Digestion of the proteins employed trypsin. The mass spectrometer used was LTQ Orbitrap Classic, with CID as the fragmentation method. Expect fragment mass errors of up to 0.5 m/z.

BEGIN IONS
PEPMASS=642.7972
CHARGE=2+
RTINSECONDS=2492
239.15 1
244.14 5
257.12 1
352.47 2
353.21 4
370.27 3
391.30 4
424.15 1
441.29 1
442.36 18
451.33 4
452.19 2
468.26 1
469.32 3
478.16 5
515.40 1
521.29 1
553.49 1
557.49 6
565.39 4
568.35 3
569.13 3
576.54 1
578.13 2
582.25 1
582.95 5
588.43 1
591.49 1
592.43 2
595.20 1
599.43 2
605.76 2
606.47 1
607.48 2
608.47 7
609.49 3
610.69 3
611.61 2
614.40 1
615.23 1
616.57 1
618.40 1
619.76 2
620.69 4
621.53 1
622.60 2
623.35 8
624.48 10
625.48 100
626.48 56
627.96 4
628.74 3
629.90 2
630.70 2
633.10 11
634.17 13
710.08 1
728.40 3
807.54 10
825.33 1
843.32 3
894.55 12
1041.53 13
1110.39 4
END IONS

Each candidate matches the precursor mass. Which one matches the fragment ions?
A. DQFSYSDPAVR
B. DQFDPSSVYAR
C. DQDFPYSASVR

A - DQFSYSDPAVR.

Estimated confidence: 99%
Fragment ions: 442.36 (y4) | 1041.53 (y9) | 634.17 (prec-H2O++) | 894.55 (y8) | 624.48 (b5-NH3) | 807.54 (y7) | 623.35 (b5-H2O) | 557.49 (y5) | 478.16 (b4) | 244.14 (b2) | 391.30 (b3) | 1110.39 (b10) | 843.32 (b7) | 728.40 (b6)